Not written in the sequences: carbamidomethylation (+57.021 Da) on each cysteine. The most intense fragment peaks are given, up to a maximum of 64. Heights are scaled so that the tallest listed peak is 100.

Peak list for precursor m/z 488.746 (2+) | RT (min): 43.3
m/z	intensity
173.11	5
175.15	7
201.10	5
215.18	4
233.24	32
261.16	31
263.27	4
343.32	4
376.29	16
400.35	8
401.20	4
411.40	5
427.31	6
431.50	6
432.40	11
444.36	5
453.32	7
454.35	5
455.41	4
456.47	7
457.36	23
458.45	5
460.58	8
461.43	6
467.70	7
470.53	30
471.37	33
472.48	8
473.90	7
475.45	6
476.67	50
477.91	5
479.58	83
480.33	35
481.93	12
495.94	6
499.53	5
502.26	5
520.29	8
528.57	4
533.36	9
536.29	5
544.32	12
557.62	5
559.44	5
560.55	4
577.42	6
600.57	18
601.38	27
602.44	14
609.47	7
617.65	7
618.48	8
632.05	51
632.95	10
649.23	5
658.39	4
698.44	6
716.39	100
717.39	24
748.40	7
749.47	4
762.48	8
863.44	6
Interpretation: LFDGSGGPAR
Reliability: 90%
Could also be: IFDGSGGPAR - 5%
Molecular formula: C42H65N13O14 | Share of listed intensity explained: 49% | Bonds covered: 8 of 9 | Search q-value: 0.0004 | Order not shown by the fragments: P8-A9
Fragment annotation for the first candidate:
m/z 175.15: y1
m/z 343.32: y3
m/z 400.35: y4
m/z 457.36: y5
m/z 544.32: y6
m/z 601.38: y7
m/z 716.39: y8
m/z 863.44: y9
m/z 432.40: y9++
m/z 261.16: b2
m/z 376.29: b3
m/z 520.29: b5
m/z 577.42: b6
m/z 698.44: y8-H2O
m/z 502.26: b5-H2O
m/z 233.24: a2
m/z 479.58: precursor-H2O++
m/z 458.45: y5 iso1
m/z 602.44: y7 iso1
m/z 717.39: y8 iso1

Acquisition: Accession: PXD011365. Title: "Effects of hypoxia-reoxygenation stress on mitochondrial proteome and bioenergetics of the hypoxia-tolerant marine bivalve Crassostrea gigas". The sample is from Magallana gigas. Conditions of this sample: material: gill mitochondria; extract: phosphoprotein-enriched mitochondrial proteins. Peptides were generated by digestion with trypsin. Precursor fragmentation: CID. The fragment scans are low resolution (about ±0.5 m/z).